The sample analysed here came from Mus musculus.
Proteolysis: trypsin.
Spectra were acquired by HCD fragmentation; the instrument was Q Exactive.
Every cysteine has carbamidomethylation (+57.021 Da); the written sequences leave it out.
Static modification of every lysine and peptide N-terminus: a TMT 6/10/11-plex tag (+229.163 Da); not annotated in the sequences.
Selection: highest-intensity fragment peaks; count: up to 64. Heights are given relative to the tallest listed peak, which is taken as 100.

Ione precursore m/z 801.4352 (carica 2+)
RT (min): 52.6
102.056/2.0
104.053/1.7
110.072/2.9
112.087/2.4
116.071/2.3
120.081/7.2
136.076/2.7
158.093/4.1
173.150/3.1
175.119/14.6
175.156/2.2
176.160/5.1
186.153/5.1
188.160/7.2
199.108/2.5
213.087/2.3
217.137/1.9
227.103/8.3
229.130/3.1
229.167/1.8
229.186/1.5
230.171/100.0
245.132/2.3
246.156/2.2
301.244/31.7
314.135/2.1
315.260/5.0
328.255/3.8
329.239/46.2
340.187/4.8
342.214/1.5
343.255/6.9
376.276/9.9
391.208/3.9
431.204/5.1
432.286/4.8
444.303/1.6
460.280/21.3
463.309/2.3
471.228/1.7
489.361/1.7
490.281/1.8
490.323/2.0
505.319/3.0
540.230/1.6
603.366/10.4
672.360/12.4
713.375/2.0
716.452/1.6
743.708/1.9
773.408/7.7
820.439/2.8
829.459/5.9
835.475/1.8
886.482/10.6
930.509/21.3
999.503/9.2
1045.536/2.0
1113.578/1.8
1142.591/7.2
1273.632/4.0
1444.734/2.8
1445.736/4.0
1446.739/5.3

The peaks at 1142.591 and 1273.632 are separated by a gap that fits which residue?
Delta = 131.041; match: methionine (M) (residue mass 131.040).

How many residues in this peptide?
A total of 12 residues.

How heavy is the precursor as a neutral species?
Multiplying (m/z − 1.00728) by 2 gives a neutral mass of 1600.856 Da.

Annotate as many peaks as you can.
175.119	y1
246.156	y2
490.281	y4
603.366	y5
829.459	y7
930.509	y8
1045.536	y9
1142.591	y10
1273.632	y11
329.239	b1
460.280	b2
672.360	b4
773.408	b5
999.503	b7
158.093	y1-NH3
229.130	y2-NH3
342.214	y3-NH3
301.244	a1
432.286	a2
199.108	internal TP
213.087	internal PD
217.137	internal IM-CO
227.103	internal PE
245.132	internal IM
314.135	internal PDT
340.187	internal PEI
471.228	internal PEIM
540.230	internal PDTPE
102.056	imm E
104.053	imm M
112.087	imm R-NH3
230.171	tag ion

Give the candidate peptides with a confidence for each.
1) VMPDTPEIMLAR, 99%

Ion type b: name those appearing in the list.
b1, b2, b4, b5 and b7.

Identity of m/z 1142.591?
The identity of the m/z 1142.591 peak is y10: the last 10 residues (PDTPEIMLAR), charge 1+.

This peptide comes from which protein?
Nebulin (Neb, A0A571BF58), residues 3217 to 3228.

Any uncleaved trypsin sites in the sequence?
Zero.